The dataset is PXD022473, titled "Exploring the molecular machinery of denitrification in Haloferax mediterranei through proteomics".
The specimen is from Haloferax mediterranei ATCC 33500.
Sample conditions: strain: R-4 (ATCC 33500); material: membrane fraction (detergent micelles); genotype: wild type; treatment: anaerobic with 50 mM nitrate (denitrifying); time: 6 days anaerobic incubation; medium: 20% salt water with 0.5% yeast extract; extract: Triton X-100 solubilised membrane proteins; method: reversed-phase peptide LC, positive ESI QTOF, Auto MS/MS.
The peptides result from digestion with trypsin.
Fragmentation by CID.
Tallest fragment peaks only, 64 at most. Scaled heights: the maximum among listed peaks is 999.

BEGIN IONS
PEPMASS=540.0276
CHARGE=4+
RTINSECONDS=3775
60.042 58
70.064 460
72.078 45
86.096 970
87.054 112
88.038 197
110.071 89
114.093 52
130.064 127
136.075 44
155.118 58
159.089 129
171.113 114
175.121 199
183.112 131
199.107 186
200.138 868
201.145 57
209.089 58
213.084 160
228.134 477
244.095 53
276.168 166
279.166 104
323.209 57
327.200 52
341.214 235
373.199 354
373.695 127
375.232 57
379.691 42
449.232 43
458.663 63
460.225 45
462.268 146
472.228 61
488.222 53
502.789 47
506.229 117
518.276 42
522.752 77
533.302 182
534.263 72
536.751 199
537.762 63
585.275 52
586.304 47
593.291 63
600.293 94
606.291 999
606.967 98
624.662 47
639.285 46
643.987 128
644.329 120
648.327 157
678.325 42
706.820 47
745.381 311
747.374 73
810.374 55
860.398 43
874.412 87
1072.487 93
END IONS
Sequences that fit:
1. NLIPTGLHGHGWEPDASVTR (confidence 0.99)
PTMs: none; Matched intensity: 71%; Source protein: Adhesin (znuA, I3R775); Location: 79-98; Taxon: Haloferax mediterranei; Residues whose order the peaks leave open: N1-L2, T5-W12
Peak annotations: {"y1": 175.121, "y2": 276.168, "y3": 375.232, "y4": 462.268, "y5": 533.302, "y6": 648.327, "y7": 745.381, "y7^2": 373.199, "y8": 874.412, "y16^2": 860.398, "y17^3": 606.291, "y18^3": 643.987, "b2": 228.134, "b3": 341.214, "b3-H2O": 323.209, "a1": 87.054, "a2": 200.138, "internal GL": 171.113, "internal PT": 199.107, "internal PD": 213.084, "immonium P": 70.064, "immonium L/I": 86.096, "immonium D": 88.038, "immonium H": 110.071, "immonium W": 159.089}